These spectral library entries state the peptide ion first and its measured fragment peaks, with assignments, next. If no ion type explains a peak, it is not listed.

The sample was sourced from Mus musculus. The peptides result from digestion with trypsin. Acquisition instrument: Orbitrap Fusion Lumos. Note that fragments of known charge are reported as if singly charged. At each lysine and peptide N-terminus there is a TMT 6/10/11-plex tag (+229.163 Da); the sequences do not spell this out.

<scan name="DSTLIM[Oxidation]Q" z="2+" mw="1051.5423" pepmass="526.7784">
<mz>84.045 86.097 101.071 147.077 230.114 230.171 261.127 276.102 277.086 294.112 343.199 345.198 407.197 432.230 505.283 515.268 533.278 618.367 628.351 646.362 731.452 741.431 759.447 842.484 906.482</mz>
<int>50 170 31 141 112 17 21 26 25 212 19 28 11 38 47 57 362 190 89 999 84 10 516 54 51</int>
<ann>"Q-NH3 immonium" "L/I immonium" "Q immonium" "y1" "y2-CH4SO" "intact tag" "internal IM[Oxidation]" "y2-H2O" "y2-NH3" "y2" "y3-CH4SO" "b1" "y3" "b2" "a3" "b3-H2O" "b3" "a4" "b4-H2O" "b4" "a5" "b5-H2O" "b5" "b6-CH4SO" "b6"</ann>
</scan>
Probability: 99%

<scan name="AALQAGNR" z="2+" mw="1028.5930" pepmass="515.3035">
<mz>84.045 112.087 158.093 175.119 230.171 272.136 273.213 301.208 344.250 372.246 485.330 528.254 545.282 613.389 684.427 729.402 741.447</mz>
<int>91 145 163 461 623 159 212 441 78 642 718 93 93 999 122 217 115</int>
<ann>"Q-NH3 immonium" "R-NH3 immonium" "y1-NH3" "y1" "intact tag" "y2-NH3" "a1" "b1" "a2" "b2" "b3" "y5-NH3" "y5" "b4" "b5" "y7" "b6"</ann>
</scan>
Probability: 99%

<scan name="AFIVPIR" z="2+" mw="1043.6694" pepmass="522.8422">
<mz>86.097 120.081 158.093 175.119 230.171 273.213 301.208 385.257 448.277 484.326 533.368 561.362 597.411 632.436 660.431 744.480 870.568 1044.681</mz>
<int>59 16 11 120 69 14 31 18 62 14 19 130 16 13 196 40 17 999</int>
<ann>"L/I immonium" "F immonium" "y1-NH3" "y1" "intact tag" "a1" "b1" "y3" "b2" "y4" "a3" "b3" "y5" "a4" "b4" "y6" "b6" "parent"</ann>
</scan>
Probability: 99%